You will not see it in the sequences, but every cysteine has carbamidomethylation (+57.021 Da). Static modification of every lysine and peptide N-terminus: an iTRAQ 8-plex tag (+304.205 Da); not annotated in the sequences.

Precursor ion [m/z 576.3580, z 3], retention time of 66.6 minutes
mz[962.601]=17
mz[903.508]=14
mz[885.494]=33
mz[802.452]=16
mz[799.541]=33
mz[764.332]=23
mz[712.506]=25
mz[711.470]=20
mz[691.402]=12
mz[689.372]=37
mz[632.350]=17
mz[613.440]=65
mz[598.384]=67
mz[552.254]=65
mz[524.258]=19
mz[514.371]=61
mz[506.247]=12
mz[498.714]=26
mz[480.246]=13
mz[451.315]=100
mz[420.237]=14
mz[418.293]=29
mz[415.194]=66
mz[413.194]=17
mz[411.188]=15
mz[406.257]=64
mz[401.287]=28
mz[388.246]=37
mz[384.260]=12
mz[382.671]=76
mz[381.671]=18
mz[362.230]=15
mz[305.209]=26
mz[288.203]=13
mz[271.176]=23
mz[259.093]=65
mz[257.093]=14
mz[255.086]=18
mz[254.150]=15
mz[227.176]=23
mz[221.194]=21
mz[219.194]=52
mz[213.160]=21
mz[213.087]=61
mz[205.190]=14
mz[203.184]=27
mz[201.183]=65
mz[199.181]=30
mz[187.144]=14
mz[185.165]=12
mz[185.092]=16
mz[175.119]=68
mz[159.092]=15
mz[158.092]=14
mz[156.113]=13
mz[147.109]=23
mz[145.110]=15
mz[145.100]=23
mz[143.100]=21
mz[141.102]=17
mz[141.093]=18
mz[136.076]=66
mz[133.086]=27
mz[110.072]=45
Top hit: TPEGLTLLFK, confident
Modifications: only the fixed ones
Formula: C67[13C]14H135N17[15N]2O21
Calculated monoisotopic mass: 1726.0490 Da
Mass error: +1.8 ppm
Source protein: Dopamine beta-hydroxylase (DBH, P09172)
Residues: 139-148
Taxon: Homo sapiens
Measured neutral mass: 1726.052 Da
Order not fixed by the main ion series: P2-E3
What each peak is: intact tag (305.209) | b1 (406.257) | y1 (451.315) | y2 (598.384) | b3 (632.350) | b4 (689.372) | y3 (711.470) | b5 (802.452) | b6-H2O (885.494) | b6 (903.508)

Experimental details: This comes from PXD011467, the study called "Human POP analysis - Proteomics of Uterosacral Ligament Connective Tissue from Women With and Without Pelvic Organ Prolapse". The sample originates from Homo sapiens. Sample conditions: material: uterosacral ligament connective tissue. The protease here was trypsin. Instrument = Q Exactive.